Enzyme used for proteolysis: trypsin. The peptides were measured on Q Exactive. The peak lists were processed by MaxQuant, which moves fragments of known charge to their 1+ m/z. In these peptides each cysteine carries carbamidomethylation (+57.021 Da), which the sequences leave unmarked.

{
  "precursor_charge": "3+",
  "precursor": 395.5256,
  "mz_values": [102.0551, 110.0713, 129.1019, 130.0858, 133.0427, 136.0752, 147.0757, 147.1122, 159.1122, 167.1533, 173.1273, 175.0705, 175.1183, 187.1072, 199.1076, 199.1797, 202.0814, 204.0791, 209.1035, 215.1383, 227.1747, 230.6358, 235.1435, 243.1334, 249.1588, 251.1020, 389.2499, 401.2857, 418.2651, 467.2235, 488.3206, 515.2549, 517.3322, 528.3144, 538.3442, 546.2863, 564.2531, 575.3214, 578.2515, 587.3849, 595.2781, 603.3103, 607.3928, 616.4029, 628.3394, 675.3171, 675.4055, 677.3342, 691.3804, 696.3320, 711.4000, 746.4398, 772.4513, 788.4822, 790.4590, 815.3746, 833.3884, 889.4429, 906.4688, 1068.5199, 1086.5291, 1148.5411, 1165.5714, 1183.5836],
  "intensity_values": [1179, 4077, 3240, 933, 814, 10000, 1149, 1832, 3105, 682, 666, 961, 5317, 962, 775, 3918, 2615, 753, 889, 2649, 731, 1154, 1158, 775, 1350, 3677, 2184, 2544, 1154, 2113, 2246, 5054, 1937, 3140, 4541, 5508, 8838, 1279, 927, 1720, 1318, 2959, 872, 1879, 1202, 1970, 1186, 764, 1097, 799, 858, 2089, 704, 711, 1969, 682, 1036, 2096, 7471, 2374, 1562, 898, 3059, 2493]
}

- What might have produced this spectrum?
  DYCAHHLIR
Confidence: 0.99

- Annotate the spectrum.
  110.07 imm. H | 133.04 imm. C(cam) | 136.08 imm. Y | 175.12 y1 | 251.10 a2 | 401.29 y3 | 538.34 y4 | 675.41 y5 | 746.44 y6 | 889.44 y7-NH3 | 906.47 y7